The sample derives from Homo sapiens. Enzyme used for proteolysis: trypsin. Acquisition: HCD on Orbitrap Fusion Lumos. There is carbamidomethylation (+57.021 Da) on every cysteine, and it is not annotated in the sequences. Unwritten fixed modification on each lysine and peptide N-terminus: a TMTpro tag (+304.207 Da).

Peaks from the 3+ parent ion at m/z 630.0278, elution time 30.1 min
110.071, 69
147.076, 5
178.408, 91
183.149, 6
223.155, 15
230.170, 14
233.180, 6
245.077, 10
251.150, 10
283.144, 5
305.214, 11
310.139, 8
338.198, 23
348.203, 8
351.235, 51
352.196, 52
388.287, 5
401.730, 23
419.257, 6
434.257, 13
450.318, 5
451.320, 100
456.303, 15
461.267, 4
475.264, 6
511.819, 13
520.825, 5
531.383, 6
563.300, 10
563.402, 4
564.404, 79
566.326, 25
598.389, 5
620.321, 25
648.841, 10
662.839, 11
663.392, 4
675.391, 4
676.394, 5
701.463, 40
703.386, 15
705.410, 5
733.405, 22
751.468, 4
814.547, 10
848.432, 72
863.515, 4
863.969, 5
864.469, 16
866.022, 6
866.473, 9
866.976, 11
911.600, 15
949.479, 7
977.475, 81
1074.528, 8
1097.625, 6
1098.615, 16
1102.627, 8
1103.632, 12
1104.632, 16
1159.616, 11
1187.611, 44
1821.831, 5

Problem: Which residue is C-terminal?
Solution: K, that is, lysine.

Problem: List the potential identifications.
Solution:
  EEGIDEPLHIK: 99%

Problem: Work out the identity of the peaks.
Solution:
110.071: imm H
223.155: int(LH-CO)
245.077: int(DE)
251.150: int(LH)
305.214: cleaved tag
348.203: int(PLH)
351.235: y3^2
434.257: b1
451.320: y1
456.303: y5^2
511.819: y6-H2O^2
520.825: y6^2
563.300: b2
564.404: y2
620.321: b3
662.839: b9^2
663.392: y9^2
701.463: y3
705.410: a4
733.405: b4
814.547: y4
848.432: b5
911.600: y5
949.479: a6
977.475: b6
1074.528: b7
1159.616: a8
1187.611: b8

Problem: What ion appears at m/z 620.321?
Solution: For m/z 620.321, the assignment is b3: the first 3 residues (EEG), charge 1+.

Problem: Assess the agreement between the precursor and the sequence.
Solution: Theoretical m/z 630.0272; mass error +0.9 ppm.